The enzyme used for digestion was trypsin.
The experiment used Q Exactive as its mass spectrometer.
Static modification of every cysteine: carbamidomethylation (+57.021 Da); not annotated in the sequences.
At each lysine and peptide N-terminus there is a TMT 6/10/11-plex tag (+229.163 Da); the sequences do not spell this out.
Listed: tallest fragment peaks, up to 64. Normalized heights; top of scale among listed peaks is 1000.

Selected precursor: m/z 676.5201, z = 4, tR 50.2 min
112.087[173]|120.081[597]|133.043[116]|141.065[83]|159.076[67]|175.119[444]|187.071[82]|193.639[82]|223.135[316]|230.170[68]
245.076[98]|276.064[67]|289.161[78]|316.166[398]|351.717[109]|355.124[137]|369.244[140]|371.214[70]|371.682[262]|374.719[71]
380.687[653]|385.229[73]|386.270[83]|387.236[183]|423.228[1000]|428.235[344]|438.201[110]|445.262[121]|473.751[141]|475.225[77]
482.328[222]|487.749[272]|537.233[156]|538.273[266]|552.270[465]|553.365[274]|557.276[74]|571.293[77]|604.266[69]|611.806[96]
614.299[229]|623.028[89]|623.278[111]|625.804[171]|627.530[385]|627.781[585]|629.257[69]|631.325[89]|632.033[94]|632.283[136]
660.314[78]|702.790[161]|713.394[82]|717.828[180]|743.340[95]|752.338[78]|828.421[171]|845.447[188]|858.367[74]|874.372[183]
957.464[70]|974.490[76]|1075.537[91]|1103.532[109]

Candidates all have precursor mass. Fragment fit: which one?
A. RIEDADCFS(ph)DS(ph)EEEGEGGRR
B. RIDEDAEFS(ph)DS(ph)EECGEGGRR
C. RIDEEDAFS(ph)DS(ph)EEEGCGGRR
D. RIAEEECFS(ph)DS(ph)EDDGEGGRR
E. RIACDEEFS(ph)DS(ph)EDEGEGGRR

RIACDEEFS(ph)DS(ph)EDEGEGGRR (E). b and y ions matched: 8 for A, 7 for B, 5 for C, 7 for D and 16 for E.

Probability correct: 0.99
Peak assignments: 175.119: y1 | 445.262: y4 | 223.135: y4++ | 631.325: y6 | 316.166: y6++ | 380.687: y7++ | 438.201: y8++ | 386.270: b1 | 193.639: b1++ | 845.447: b5 | 423.228: b5++ | 974.490: b6 | 487.749: b6++ | 1103.532: b7 | 552.270: b7++ | 625.804: b8++ | 371.214: y3-NH3 | 428.235: y4-NH3 | 557.276: y5-NH3 | 614.299: y6-NH3 | 743.340: y7-NH3 | 371.682: y7-H2O++ | 858.367: y8-NH3 | 537.233: y10-H3PO4++ | 482.328: b2-NH3 | 553.365: b3-NH3 | 713.394: b4-NH3 | 828.421: b5-NH3 | 957.464: b6-NH3 | 660.314: b9-H3PO4++ | 717.828: b10-H3PO4++ | 1075.537: a7 | 159.076: internal-EG-CO | 187.071: internal-EG | 245.076: internal-DE | 276.064: internal-CD | 112.087: imm(R-NH3) | 120.081: imm(F) | 133.043: imm(C(cam)) | 230.170: tag ion